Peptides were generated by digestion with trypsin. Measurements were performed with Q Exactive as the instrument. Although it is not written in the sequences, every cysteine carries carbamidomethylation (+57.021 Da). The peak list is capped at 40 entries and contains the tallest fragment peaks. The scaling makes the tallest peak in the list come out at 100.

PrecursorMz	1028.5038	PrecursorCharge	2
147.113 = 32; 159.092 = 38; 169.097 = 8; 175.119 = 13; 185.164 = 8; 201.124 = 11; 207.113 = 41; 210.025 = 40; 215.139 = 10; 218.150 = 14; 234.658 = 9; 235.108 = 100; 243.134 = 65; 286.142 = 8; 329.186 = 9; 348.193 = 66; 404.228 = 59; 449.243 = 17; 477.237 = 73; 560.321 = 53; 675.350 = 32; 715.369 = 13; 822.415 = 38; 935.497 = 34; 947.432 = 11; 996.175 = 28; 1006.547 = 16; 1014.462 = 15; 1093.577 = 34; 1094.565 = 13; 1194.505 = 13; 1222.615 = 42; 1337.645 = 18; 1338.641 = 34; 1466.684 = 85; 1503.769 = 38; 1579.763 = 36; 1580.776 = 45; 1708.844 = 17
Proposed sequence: AYLEIEDESALFDGVWAK
Probability correct: 99%
Modified residues: none
Theoretical neutral mass: 2054.9837 Da
Observed mass: 2054.993 Da
Order not fixed by the main ion series: A1-Y2, G14-V15
Assigned peaks:
| m/z | ion |
|---|---|
| 147.113 | y1 |
| 218.150 | y2 |
| 404.228 | y3 |
| 560.321 | y5 |
| 675.350 | y6 |
| 822.415 | y7 |
| 935.497 | y8 |
| 1006.547 | y9 |
| 1093.577 | y10 |
| 1222.615 | y11 |
| 1337.645 | y12 |
| 1466.684 | y13 |
| 1579.763 | y14 |
| 235.108 | b2 |
| 348.193 | b3 |
| 477.237 | b4 |
| 201.124 | y2-NH3 |
| 207.113 | a2 |
| 449.243 | a4 |
| 215.139 | LE-CO internal |
| 243.134 | LE internal |
| 159.092 | Imm-W |
| 1580.776 | y14 iso1 |